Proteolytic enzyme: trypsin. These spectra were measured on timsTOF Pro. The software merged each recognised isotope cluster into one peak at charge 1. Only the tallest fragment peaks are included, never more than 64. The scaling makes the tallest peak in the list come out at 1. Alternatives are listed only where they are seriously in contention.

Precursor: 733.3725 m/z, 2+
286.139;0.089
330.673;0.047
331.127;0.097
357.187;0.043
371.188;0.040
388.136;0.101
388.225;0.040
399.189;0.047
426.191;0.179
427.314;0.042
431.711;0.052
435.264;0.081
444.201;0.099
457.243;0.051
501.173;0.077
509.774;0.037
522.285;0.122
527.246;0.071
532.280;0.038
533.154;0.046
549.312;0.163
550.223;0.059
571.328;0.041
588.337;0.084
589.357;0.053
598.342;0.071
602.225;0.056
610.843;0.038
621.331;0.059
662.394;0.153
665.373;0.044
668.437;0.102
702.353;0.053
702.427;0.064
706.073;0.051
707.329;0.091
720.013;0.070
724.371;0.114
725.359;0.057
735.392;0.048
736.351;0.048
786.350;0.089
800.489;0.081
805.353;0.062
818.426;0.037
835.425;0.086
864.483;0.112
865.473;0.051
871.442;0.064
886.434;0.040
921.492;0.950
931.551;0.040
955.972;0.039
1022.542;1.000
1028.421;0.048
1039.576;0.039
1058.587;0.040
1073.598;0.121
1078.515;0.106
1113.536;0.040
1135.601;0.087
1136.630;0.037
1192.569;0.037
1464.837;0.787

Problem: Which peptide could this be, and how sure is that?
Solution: GGN(+0.98)TLTGMALNFIR
Confidence: 95%

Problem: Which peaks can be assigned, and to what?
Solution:
mz,ion
331.13,b4
426.19,b5-H2O
435.26,y3
444.20,b5
527.25,b6-H2O
532.28,y4-NH3
549.31,y4
662.39,y5
724.37,precursor-H2O²⁺
786.35,b9-H2O
864.48,y7
921.49,y8
1022.54,y9
1135.60,y10

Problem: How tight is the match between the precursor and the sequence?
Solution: The m/z should be 733.3770 in theory, so the error is -6.2 ppm.

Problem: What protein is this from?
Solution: Collagen alpha-1(XII) chain (Col12a1, Q60847), residues 1273 to 1286.